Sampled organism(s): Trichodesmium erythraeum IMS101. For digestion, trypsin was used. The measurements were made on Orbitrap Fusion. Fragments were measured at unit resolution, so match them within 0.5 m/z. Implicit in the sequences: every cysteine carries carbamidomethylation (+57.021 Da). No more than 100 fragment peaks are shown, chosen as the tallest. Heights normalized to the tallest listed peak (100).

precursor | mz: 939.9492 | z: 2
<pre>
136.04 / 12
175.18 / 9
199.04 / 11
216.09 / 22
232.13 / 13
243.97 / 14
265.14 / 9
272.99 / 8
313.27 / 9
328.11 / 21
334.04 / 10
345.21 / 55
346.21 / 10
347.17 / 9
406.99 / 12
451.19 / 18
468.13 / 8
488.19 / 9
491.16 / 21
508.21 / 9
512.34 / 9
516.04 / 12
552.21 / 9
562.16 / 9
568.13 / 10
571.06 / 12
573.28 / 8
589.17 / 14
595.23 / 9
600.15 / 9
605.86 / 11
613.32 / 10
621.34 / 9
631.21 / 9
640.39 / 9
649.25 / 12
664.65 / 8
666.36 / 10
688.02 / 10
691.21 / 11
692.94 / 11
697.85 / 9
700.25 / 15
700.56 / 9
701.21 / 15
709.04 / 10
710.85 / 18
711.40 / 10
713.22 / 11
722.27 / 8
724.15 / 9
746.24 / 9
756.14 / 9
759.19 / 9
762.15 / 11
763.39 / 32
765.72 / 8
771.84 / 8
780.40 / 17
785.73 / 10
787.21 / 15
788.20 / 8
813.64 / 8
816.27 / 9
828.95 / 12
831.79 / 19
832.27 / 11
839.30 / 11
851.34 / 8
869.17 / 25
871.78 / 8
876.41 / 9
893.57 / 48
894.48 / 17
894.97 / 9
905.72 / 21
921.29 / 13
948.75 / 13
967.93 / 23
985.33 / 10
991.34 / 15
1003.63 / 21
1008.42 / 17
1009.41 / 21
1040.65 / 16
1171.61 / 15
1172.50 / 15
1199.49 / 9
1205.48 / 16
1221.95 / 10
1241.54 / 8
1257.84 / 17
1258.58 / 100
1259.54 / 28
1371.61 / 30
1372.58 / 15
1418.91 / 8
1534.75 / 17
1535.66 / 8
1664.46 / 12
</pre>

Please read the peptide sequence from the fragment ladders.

Neutral mass 1877.884 Da (precursor m/z 939.9492, 2+).

y series, C-terminal residue first, counted from water plus a proton (19.018):
y1 175.18: +156.16 = R
y3 451.19: +276.01 = perhaps E + F, or E + M(+15.99), or L/I + Y (order unknown)
y4 552.21: +101.02 = T
y5 666.36: +114.15 = N
y6 780.40: +114.04 = N
y7 893.57: +113.17 = L/I
y8 1008.42: +114.85 = D
y9 1171.61: +163.19 = Y
y10 1258.58: +86.97 = S
y11 1371.61: +113.03 = L/I
y12 1534.75: +163.14 = Y
Subtract the last y ion from the whole peptide (MH+): 344.14 = an unassigned stretch

From the N-terminus, the b series, with one proton (1.007) as its origin:
b2 216.09: +215.08 = perhaps K/Q + S, or N + T (order unknown)
b3 345.21: +129.12 = E
b4 508.21: +163.00 = Y
b5 621.34: +113.13 = L/I

That gives <gap 215.08>EYLSYDLNNT<gap 276.01>R; these steps do not settle the rest. Leu and Ile weigh the same, so both are written L.

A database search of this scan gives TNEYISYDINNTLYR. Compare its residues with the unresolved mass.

215.08: TN, 215.091 by calculation
276.01: LY, 276.147 by calculation
Whole peptide: calculated 1877.880 Da, measured 1877.884.

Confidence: 0.99
Peak assignments: 175.18 (y1), 451.19 (y3), 552.21 (y4), 666.36 (y5), 780.40 (y6), 893.57 (y7), 1008.42 (y8), 1171.61 (y9), 1258.58 (y10), 1371.61 (y11), 1534.75 (y12), 216.09 (b2), 345.21 (b3), 508.21 (b4), 621.34 (b5), 763.39 (y6-NH3), 876.41 (y7-NH3), 1241.54 (y10-NH3), 199.04 (b2-NH3), 328.11 (b3-NH3), 491.16 (b4-NH3), 691.21 (b6-NH3), 136.04 (imm. Y), 894.48 (y7 iso1), 1259.54 (y10 iso1), 1372.58 (y11 iso1), 1535.66 (y12 iso1)